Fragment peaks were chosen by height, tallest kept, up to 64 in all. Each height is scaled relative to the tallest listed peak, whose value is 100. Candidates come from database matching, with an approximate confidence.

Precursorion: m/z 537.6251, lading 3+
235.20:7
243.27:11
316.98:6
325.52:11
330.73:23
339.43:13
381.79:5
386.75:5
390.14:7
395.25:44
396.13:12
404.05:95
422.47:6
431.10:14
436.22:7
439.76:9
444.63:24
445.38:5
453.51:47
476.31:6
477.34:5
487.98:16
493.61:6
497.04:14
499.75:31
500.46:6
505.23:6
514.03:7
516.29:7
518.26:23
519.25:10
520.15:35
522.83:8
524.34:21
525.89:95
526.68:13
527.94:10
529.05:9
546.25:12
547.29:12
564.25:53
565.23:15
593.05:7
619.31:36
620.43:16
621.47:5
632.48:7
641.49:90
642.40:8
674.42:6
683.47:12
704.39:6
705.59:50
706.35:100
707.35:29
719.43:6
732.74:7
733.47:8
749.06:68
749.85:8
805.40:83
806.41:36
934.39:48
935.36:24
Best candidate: NSKPHIEVSTSQGVK [high, 90%]
PTMs: none
Elemental formula: C68H115N21O24
Theoretical neutral mass: 1609.8424 Da
Precursor mass error: +6.9 ppm
Bond coverage: 11 of 14
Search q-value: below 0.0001
Neutral mass: 1609.853 Da
Assignments: y7+ at 706.35 | b7++ at 404.05 | y12++ at 641.49 | y8+ at 805.40 | y14++ at 749.06 | b5+ at 564.25 | y13++ at 705.59 | y9+ at 934.39 | b8++ at 453.51 | y6+ at 619.31 | y14+++ at 499.75 | y7+ M+1 at 707.35 | y9+ M+1 at 935.36 | y5+ at 518.26 | y10++ at 524.34 | y6+ M+1 at 620.43 | b5+ M+1 at 565.23 | b9++ at 497.04 | b6++ at 339.43 | b10++ or b5-NH3+ at 547.29 | b13++ at 683.47 | b5-H2O+ at 546.25 | y5+ M+1 at 519.25 | y11++ at 593.05 | b13-H2O++ at 674.42

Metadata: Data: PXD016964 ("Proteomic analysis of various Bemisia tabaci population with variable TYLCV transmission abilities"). Sample organism: Bemisia tabaci. Conditions of this sample: material: whole adult insects; medium: cotton seedlings. The protein sample was treated with trypsin for digestion. Mass spectrometer used: LTQ Orbitrap Velos. Fragment masses are of low resolution, good to about 0.5 m/z.